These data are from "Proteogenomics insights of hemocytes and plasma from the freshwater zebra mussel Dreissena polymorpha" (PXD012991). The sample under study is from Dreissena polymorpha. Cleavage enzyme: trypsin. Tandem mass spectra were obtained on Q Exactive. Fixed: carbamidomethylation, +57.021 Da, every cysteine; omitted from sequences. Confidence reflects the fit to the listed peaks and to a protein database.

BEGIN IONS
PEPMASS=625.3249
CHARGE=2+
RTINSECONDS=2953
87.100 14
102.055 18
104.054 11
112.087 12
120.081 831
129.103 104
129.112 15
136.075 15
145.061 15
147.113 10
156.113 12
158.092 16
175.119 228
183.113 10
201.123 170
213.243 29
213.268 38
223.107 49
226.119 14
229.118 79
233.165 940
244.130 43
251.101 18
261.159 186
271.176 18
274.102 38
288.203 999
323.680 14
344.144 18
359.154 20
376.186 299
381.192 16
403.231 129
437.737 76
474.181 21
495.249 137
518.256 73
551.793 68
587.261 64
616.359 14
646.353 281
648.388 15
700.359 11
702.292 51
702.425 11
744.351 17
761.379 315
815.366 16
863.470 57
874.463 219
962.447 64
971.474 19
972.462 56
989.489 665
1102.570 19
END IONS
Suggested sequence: FIDIDKDDLR
Confidence in the match: very strong, 99%
Chemical formula: C55H88N14O19; Calculated monoisotopic mass: 1248.6350 Da; Neutral mass: 1248.635 Da; Residues whose order the peaks leave open: none
Marked peaks:
| m/z | ion |
|---|---|
| 175.12 | y1 |
| 288.20 | y2 |
| 403.23 | y3 |
| 518.26 | y4 |
| 646.35 | y5 |
| 323.68 | y5++ |
| 761.38 | y6 |
| 381.19 | y6++ |
| 874.46 | y7 |
| 437.74 | y7++ |
| 989.49 | y8 |
| 495.25 | y8++ |
| 1102.57 | y9 |
| 551.79 | y9++ |
| 261.16 | b2 |
| 376.19 | b3 |
| 962.45 | b8 |
| 158.09 | y1-NH3 |
| 271.18 | y2-NH3 |
| 744.35 | y6-NH3 |
| 971.47 | y8-H2O |
| 972.46 | y8-NH3 |
| 233.17 | a2 |
| 201.12 | internal ID-CO |
| 229.12 | internal ID |
| 244.13 | internal DK |
| 344.14 | internal DID |
| 359.15 | internal DKD |
| 474.18 | internal DKDD |
| 112.09 | imm(R-NH3) |
| 120.08 | imm(F) |
| 129.11 | imm(R) |